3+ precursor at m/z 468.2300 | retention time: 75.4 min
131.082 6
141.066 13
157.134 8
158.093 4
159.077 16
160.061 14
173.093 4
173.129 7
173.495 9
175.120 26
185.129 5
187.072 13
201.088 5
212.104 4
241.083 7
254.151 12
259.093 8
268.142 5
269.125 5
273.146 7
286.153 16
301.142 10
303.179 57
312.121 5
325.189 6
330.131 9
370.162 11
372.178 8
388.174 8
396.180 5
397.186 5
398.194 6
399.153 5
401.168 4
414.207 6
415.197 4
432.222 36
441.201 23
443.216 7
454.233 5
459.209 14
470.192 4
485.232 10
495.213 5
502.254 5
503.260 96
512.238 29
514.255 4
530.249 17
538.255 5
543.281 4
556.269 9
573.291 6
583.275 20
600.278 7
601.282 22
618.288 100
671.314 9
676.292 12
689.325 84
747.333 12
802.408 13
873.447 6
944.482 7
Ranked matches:
1) ASLET(+27.99)AIADAEQR, probability 60%
2) (+27.99)-ASLETAIADAEQR, probability 15%
Too few site-determining ions to place the modification firmly.
Measured neutral mass: 1401.668 Da
Assignments, taking the likeliest candidate:
- 131.082: a2
- 141.066: b2-H2O
- 157.134: internal AI-CO
- 158.093: y1-NH3
- 159.077: b2
- 173.093: internal T(+27.99)A-CO
- 175.120: y1
- 185.129: internal AI
- 187.072: internal AD
- 201.088: internal T(+27.99)A
- 241.083: internal ET(+27.99)-H2O
- 254.151: b3-H2O
- 259.093: internal ET(+27.99)
- 286.153: y2-NH3
- 303.179: y2
- 312.121: internal ET(+27.99)A-H2O
- 330.131: internal ET(+27.99)A
- 372.178: internal LET(+27.99)
- 414.207: y3-H2O
- 415.197: y3-NH3
- 432.222: y3
- 443.216: internal LET(+27.99)A
- 459.209: internal SLET(+27.99)
- 502.254: a5
- 503.260: y4
- 512.238: b5-H2O
- 530.249: b5
- 573.291: a6
- 583.275: b6-H2O
- 600.278: y5-H2O
- 601.282: b6
- 618.288: y5
- 671.314: y6-H2O
- 689.325: y6
- 802.408: y7
- 873.447: y8

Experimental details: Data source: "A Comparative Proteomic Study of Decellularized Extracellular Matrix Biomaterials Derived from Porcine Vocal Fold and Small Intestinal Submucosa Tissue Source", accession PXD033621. Sample: Sus scrofa. The protease here was trypsin. These spectra were measured on Orbitrap Fusion.